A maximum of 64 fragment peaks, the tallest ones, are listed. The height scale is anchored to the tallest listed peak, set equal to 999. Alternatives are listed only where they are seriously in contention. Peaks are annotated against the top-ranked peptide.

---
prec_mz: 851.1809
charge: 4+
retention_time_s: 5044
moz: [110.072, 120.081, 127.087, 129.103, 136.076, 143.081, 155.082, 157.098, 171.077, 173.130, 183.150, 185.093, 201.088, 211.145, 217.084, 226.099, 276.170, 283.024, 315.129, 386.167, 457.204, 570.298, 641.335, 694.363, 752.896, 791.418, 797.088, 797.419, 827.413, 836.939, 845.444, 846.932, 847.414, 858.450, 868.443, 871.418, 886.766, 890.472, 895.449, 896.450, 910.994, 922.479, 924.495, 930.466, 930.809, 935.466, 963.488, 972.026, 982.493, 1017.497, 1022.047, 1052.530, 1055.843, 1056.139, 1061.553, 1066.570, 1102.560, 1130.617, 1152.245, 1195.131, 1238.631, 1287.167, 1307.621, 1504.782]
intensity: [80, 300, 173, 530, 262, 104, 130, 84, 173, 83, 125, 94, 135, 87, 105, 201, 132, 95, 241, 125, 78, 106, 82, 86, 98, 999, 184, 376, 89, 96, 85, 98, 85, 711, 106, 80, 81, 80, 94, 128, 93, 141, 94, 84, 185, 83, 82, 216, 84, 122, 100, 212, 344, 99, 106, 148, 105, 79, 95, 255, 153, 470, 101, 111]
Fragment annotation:
120.081	Imm-F
127.087	internal-PG-CO
129.103	internal-GV-CO
136.076	Imm-Y
143.081	internal-AA
155.082	internal-PG
157.098	internal-GV
185.093	internal-PS
201.088	b2
217.084	internal-SE
276.170	internal-FK
315.129	b3
386.167	b4
457.204	b5
694.363	y7
791.418	y8
797.088	y22(3+)
797.419	y22(3+) M+1
846.932	prec-NH3(4+)
858.450	y24(3+)
930.466	y26(3+)
930.809	y26(3+) M+1
963.488	y27(3+)
982.493	y28(3+)
1066.570	y10
1195.131	y22(2+)
1238.631	y23(2+)
1287.167	y24(2+)
Likeliest peptide: AENAAGVSEPSPSSQFYKAVDTVFKPGPPGNPR
Match confidence: 90%
Calculated mass: 3400.6688 Da
Error: +7.6 ppm
Bonds covered: 12 of 32
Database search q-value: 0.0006
Source protein: Titin (TTN, A0ABM5EUM0)
Position in protein: 23805-23837
Taxon: Pogona vitticeps
Precursor neutral mass: 3400.694 Da
Residues whose order the peaks leave open: A1-E2, S8-E9, P12-V23, F24-K25, G27-R33

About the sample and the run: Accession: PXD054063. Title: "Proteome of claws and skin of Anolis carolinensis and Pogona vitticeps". The study's record names Anolis carolinensis and Pogona vitticeps. Conditions of this sample: material: back skin. The proteins were cleaved with trypsin. Measured on Orbitrap Exploris 480 (HCD).